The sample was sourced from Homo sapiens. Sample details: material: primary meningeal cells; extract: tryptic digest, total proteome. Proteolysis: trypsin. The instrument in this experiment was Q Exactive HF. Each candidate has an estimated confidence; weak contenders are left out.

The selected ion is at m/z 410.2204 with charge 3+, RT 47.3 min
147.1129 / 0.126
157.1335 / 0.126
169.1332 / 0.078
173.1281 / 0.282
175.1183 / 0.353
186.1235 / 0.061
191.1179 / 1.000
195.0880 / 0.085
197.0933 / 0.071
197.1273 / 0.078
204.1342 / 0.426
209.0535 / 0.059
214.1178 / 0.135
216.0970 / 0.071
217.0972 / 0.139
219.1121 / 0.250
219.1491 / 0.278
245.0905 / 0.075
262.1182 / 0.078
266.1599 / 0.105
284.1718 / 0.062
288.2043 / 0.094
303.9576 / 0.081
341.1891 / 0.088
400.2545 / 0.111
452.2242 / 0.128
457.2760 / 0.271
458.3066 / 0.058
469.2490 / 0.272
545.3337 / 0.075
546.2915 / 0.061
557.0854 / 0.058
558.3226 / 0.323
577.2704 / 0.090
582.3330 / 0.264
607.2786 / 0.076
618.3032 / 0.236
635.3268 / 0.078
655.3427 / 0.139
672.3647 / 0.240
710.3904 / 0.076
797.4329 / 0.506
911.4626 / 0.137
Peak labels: 147.1129 = y1, 191.1179 = a2, 219.1121 = b2, 266.1599 = y2-H2O, 284.1718 = y2, 341.1891 = y3, 452.2242 = y4-NH3, 469.2490 = y4, 582.3330 = y5, 710.3904 = y6, 797.4329 = y7, 911.4626 = y8
Best candidate: AFVNSQIQGHK
Chance of being right: 0.99
Molecular formula: C54H85N17O16; Precursor mass error: +2.7 ppm; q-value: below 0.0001; Protein: Sorting nexin-8 (SNX8, Q9Y5X2); Organism: Homo sapiens; Order not shown by the fragments: A1-F2